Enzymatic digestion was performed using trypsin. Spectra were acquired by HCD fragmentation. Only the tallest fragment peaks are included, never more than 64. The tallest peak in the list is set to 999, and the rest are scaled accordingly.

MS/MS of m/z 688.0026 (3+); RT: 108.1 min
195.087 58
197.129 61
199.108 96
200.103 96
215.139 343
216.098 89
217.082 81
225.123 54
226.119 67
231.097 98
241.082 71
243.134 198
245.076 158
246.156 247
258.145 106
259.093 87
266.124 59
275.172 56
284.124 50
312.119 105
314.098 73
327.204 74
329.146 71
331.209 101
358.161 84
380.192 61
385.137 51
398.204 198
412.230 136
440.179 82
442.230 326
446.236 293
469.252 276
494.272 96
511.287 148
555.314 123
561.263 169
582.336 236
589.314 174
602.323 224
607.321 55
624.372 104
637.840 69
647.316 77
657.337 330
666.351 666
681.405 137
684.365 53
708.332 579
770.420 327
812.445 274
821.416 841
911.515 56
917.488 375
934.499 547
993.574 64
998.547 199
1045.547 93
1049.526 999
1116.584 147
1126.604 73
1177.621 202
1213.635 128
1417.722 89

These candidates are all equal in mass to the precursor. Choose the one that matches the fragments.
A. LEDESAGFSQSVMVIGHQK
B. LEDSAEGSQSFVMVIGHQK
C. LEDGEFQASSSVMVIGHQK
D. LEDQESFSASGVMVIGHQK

LEDESAGFSQSVMVIGHQK, option A. Matches (b and y ions) = 14 for A, 10 for B, 10 for C and 12 for D.

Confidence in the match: 99%
Assigned peaks: 215.139: a2, 216.098: internal SAG, 225.123: b2-H2O, 243.134: b2, 258.145: y2-NH3, 275.172: y2, 358.161: b3, 412.230: y3, 469.252: y4, 582.336: y5, 607.321: y11++, 681.405: y6, 812.445: y7, 911.515: y8, 998.547: y9, 1126.604: y10, 1213.635: y11, 1417.722: y13
Looks chimeric with: EEAQFIYYGVR (2+, m/z 687.84): 259.093: b2, 331.209: y3, 494.272: y4, 657.337: y5, 770.420: y6, 917.488: y7, 1045.547: y8, 1116.584: y9